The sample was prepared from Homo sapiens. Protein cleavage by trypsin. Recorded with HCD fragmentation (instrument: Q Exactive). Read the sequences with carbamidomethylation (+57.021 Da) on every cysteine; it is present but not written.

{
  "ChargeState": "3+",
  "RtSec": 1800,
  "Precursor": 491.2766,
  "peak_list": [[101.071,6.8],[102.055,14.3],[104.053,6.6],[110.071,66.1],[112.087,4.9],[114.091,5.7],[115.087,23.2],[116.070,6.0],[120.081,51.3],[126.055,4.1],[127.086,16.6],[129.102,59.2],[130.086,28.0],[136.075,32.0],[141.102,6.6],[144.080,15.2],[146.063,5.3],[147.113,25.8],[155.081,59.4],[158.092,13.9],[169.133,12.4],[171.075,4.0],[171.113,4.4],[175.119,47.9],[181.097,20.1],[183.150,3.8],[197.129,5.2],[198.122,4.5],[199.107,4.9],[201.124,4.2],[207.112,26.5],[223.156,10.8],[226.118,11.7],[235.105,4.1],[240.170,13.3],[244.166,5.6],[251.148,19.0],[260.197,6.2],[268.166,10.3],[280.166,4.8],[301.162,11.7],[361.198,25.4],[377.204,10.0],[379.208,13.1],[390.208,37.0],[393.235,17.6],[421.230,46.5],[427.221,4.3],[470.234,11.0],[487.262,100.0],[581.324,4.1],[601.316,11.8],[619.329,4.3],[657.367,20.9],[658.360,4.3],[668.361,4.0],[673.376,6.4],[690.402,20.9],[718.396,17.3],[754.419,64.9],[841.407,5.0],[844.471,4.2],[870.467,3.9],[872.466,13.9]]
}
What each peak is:
* 175.119 = y1
* 390.208 = y4
* 487.262 = y5
* 657.367 = y7
* 754.419 = y8
* 421.230 = b3
* 619.329 = b5
* 718.396 = b6
* 872.466 = b8
* 158.092 = y1-NH3
* 470.234 = y5-NH3
* 601.316 = b5-H2O
* 301.162 = b5-H2O^2
* 393.235 = a3
* 690.402 = a6
* 844.471 = a8
* 127.086 = internal PG-CO
* 155.081 = internal PG
* 169.133 = internal VP-CO
* 171.113 = internal GI
* 181.097 = internal PT-H2O
* 197.129 = internal VP
* 199.107 = internal PT
* 201.124 = internal TV
* 268.166 = internal PGI
* 110.071 = imm(H)
* 112.087 = imm(R-NH3)
ID: [Delta:H(2)C(2)]-RTHPTVPGIPGGTR
Estimated confidence: 0.70
Observed mass: 1470.808 Da